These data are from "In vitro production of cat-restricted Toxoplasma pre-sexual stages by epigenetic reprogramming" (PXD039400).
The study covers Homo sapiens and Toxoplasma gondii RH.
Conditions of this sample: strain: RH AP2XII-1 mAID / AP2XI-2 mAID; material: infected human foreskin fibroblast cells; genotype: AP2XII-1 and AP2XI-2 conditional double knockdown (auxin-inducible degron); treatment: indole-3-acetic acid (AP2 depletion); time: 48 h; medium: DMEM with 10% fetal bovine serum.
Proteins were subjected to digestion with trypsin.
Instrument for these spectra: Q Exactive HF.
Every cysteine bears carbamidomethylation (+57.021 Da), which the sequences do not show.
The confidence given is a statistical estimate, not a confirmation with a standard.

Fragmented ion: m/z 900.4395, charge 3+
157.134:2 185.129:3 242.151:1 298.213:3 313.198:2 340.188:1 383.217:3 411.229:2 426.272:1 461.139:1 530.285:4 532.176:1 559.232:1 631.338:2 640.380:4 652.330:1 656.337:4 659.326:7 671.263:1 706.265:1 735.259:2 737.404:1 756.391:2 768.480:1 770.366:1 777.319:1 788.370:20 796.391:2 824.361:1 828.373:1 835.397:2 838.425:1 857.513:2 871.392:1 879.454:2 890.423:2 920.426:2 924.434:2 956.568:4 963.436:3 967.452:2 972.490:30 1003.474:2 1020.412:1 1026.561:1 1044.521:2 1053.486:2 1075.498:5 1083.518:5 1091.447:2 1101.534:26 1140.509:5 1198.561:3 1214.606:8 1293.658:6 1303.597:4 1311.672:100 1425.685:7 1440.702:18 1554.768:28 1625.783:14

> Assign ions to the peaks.
m/z 383.22: y3
m/z 530.29: y4
m/z 659.33: y5
m/z 788.37: y6
m/z 972.49: y8
m/z 1101.53: y9
m/z 1214.61: y10
m/z 1311.67: y11
m/z 656.34: y11^2+
m/z 1440.70: y12
m/z 1554.77: y13
m/z 1625.78: y14
m/z 185.13: b2
m/z 298.21: b3
m/z 426.27: b5
m/z 1003.47: b10
m/z 770.37: y6-18
m/z 1083.52: y9-18
m/z 1293.66: y11-18
m/z 838.43: b9-18
m/z 157.13: a2
m/z 242.15: LAG internal
m/z 340.19: EPL internal

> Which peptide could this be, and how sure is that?
ALLAGVESDM[Oxidation]AANEPLEAIEEFHAR, 99%

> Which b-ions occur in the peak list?
b2, b3, b5 and b10.

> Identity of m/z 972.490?
For m/z 972.490, the assignment is y8: the last 8 residues (AIEEFHAR), charge 1+.